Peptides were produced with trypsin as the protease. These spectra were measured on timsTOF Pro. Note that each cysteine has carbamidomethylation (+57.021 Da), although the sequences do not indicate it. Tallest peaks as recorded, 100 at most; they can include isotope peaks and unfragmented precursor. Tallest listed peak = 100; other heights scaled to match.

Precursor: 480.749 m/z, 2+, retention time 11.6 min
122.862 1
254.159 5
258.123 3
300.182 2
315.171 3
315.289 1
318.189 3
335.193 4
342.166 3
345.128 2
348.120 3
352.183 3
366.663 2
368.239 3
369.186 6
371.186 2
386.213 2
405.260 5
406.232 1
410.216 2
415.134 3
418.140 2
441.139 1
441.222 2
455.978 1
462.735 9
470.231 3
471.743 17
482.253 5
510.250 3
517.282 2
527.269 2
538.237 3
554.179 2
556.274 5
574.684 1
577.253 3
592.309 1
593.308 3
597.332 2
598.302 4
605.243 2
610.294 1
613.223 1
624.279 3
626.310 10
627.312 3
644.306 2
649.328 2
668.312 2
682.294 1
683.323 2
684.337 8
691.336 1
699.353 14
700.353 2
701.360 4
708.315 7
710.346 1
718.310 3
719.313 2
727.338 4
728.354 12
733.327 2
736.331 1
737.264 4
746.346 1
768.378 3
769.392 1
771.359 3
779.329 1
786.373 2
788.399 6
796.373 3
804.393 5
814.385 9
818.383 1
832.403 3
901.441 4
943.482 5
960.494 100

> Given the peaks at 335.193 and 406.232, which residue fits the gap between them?
They sit 71.039 apart, and that matches alanine (A) (residue mass 71.037).

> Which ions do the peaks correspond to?
335.193 (y3 +TSK); 406.232 (y4 +A); 592.309 (y5 +W); 804.393 (y7 +PD); 254.159 (b2 +RP); 369.186 (b3 +D); 626.310 (b5 +WA); 727.338 (b6 +T); 814.385 (b7 +S); 786.373 (y7-H2O); 538.237 (b4-NH3); 796.373 (b7-H2O); 699.353 (a6); 471.743 (p-H2O++); 960.494 (p); 627.312 (b5 isotope); 700.353 (a6 isotope)

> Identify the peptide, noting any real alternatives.
RPDWATSK
Confidence in the match: 99%
Also possible: -

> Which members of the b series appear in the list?
b2, b3, b5, b6 and b7.